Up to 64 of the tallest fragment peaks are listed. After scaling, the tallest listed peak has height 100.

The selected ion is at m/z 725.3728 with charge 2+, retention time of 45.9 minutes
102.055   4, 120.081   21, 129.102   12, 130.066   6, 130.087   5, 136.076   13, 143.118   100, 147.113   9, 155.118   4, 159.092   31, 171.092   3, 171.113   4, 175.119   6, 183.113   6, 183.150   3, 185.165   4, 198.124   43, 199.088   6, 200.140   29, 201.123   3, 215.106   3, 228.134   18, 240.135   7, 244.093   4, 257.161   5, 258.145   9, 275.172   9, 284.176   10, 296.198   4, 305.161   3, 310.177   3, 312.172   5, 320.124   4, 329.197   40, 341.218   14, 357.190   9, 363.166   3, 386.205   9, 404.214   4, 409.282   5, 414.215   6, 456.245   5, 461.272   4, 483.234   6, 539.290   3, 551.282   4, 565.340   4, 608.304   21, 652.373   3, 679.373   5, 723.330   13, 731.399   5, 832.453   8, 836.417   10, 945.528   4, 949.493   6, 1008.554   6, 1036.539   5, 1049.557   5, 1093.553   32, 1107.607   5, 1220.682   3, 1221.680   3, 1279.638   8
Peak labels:
143.118,a1
329.197,a2
1093.553,y10
159.092,immonium W
608.304,y5
120.081,immonium F
723.330,y6
129.102,y1-H2O
836.417,y7
275.172,y2
386.205,y3-H2O
258.145,y2-NH3
357.190,b2
147.113,y1
1279.638,y11
414.215,b3
949.493,y8
483.234,b4-H2O
183.113,int(SL-H2O)
1036.539,y9
257.161,y2-H2O
130.087,y1-NH3
404.214,y3
102.055,immonium E
171.113,b1
551.282,y4
320.124,int(DGF)
201.123,int(SL)
Candidate: [Carbamidomethyl]-LWGSLLDGFEQK, 90%
Molecular formula: C67H100N16O20 | Intensity explained: 60% | Backbone bonds with an ion: 11 of 11 | Stretches of unproven order: none

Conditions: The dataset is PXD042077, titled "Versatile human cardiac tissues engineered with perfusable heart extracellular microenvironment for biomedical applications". The sample comes from Sus scrofa domesticus. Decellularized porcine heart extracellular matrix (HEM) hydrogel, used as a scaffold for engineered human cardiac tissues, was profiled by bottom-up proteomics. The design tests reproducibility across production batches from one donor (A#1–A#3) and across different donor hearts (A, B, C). Conditions of this sample: material: decellularized heart extracellular matrix hydrogel. Digestion enzyme: trypsin. Spectra were acquired by HCD fragmentation; the instrument was Q Exactive HF.